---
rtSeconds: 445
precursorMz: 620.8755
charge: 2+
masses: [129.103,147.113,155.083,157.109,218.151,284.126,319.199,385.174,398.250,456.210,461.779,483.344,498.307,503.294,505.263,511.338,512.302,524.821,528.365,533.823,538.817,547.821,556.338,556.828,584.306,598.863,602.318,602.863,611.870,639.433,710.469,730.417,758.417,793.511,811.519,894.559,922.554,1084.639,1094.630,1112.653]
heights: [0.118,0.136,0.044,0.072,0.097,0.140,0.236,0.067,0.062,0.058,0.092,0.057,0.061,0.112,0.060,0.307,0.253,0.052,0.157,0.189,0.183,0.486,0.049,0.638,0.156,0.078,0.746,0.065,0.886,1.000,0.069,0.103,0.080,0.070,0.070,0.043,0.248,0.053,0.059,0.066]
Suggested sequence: RVAALKPGETAK
Conf.: 99%
Modified residues: none
Calculated monoisotopic mass: 1239.7299 Da
Mass error: +5.3 ppm
Explained intensity: 81%
Source protein: Probable periplasmic serine endoprotease DegP-like (DVU_1468, Q72C16)
Protein positions: 332-343
Taxon: Nitratidesulfovibrio vulgaris
Measured neutral mass: 1239.736 Da
Peak labels:
147.113: y_1
218.151: y_2
319.199: y_3
505.263: y_5
602.318: y_6
730.417: y_7
1084.639: y_11
398.250: b_4
511.338: b_5
639.433: b_6
793.511: b_8
922.554: b_9
461.779: b_9++
512.302: b_10++
1094.630: b_11
547.821: b_11++
129.103: y_1-H2O
584.306: y_6-H2O
533.823: y_11-H2O++
503.294: b_10-H2O++
538.817: b_11-H2O++
483.344: a_5
894.559: a_9
611.870: p-H2O++
155.083: int PG
284.126: int PGE
385.174: int PGET
456.210: int PGETA

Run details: Organisms in this study: Nitratidesulfovibrio vulgaris str. Hildenborough and Methanococcus maripaludis S2. Sample details: material: whole cells; medium: CCMA medium, anaerobic, 37 °C; time: stationary phase. The sample was digested using trypsin. Setup: Orbitrap Exploris 480, HCD.